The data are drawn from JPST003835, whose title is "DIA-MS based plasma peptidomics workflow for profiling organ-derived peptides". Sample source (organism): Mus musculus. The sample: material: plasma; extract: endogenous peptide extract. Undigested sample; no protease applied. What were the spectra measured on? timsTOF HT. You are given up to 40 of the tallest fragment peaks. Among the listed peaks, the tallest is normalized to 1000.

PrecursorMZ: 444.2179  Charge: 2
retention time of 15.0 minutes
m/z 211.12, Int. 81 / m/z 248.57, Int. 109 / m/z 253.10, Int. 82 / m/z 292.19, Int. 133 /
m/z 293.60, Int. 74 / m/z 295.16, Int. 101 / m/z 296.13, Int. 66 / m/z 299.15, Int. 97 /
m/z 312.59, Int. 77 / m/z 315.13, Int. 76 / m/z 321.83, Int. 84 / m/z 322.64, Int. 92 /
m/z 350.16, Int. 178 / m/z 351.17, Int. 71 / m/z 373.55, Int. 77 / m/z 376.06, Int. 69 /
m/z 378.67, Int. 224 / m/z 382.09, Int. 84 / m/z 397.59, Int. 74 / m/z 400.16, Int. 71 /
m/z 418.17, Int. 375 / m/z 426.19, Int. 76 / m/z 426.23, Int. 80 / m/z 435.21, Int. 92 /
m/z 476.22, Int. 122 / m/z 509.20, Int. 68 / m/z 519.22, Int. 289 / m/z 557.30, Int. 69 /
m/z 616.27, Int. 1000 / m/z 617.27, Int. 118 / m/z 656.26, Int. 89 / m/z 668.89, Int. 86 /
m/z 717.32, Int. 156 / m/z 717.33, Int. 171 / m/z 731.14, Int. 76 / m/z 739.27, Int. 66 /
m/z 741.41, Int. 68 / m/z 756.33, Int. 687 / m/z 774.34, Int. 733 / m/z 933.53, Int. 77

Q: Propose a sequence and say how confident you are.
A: IGTPTHDF
Match probability: 99%
Other candidates: nothing close

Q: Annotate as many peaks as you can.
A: int HD (253.10); b6-18(2+) (295.16); y6-18(2+) (350.16); y7-18(2+) (378.67); y3-18 (400.16); y3 (418.17); prec-18(2+) (435.21); y4 (519.22); y5 (616.27); y6 (717.32); y7-18 (756.33); y7 (774.34)